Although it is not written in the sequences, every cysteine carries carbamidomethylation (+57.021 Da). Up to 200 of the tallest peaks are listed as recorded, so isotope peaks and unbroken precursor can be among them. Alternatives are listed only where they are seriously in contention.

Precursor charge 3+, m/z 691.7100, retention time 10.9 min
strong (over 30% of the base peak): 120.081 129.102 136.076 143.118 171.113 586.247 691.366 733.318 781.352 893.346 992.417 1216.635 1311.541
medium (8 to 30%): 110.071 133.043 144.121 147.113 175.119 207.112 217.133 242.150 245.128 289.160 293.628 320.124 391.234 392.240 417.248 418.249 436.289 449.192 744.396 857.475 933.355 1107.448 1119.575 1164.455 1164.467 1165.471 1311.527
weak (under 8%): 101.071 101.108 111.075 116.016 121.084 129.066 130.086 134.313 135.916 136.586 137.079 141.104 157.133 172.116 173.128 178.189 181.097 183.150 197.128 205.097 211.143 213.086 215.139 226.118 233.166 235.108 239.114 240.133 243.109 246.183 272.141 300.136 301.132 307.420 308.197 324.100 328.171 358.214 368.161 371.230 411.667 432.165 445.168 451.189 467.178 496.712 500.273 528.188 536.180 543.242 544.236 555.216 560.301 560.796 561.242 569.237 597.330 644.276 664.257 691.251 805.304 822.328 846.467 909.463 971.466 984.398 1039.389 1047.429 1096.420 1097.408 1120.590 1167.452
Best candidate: KEIEPFLPPLKPDYCVK
Probability correct: 0.99
Other candidates: none
Elemental formula: C98H153N21O26S; Theoretical neutral mass: 2072.1016 Da; Share of listed intensity explained: 28%; Cleavages seen: 10 of 16; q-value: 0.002; Neutral mass: 2072.108 Da; Residues whose order the peaks leave open: K1-I3, P9-L10, P12-C15
Marked peaks:
a1: 101.108
immonium F: 120.081
immonium F isotope: 121.084
y1-H2O: 129.102
y1-NH3: 130.086
immonium C(cam): 133.043
immonium Y: 136.076
immonium Y isotope: 137.079
y1: 147.113
b2-H2O: 240.133
y2: 246.183
LPP internal: 308.197
PFL internal: 358.214
b3: 371.230
b4: 500.273
PDYC internal: 536.180
y9++: 560.301
b5: 597.330
b6: 744.396
y6: 781.352
b7: 857.475
y7: 909.463
y9: 1119.575
y10: 1216.635

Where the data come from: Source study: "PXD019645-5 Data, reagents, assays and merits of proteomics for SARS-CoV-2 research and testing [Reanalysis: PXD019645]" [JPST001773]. Digestion protease: trypsin. The data come from Orbitrap Fusion Lumos.